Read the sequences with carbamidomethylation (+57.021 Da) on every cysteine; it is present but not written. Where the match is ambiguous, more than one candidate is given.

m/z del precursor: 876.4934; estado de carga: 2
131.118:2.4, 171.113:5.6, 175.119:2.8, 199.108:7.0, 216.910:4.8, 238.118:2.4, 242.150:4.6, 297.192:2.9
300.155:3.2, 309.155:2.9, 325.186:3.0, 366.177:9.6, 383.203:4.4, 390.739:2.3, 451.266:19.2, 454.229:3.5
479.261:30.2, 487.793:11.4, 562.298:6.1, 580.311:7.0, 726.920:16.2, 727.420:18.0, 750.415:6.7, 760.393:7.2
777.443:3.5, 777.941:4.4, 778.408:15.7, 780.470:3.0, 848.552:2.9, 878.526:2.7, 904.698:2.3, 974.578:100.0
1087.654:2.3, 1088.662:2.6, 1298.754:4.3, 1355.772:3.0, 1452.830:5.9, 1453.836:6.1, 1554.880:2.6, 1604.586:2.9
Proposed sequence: TPTPGPGGIPPPPVGGVVR (confidence 90%)
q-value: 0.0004
Precursor neutral mass: 1750.972 Da
Annotated peaks: 175.119 y1 +R | 780.470 y8 | 974.578 y10 +PP | 487.793 y10++ | 1087.654 y11 +I | 1298.754 y14 +PGG | 1355.772 y15 +G | 1452.830 y16 +P | 726.920 y16++ | 777.443 y17++ +T | 199.108 b2 +TP | 300.155 b3 +T | 454.229 b5 +PG | 778.408 b9 | 760.393 b9-H2O | 171.113 a2 | 750.415 a9 | 309.155 int. PGPG | 325.186 int. PGGI | 366.177 int. PGPGG | 479.261 int. PGPGGI | 727.420 y16++ isotope | 777.941 y17++ isotope | 1088.662 y11 isotope | 1453.836 y16 isotope

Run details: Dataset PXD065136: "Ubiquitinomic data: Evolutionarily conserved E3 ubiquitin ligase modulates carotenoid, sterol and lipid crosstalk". The origin of the sample is Phaffia rhodozyma. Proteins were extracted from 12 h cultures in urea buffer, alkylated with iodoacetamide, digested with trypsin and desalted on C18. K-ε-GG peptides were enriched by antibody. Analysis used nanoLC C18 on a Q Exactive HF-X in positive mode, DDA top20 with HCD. Protease: trypsin. MS/MS on Q Exactive HF-X, fragmentation by HCD.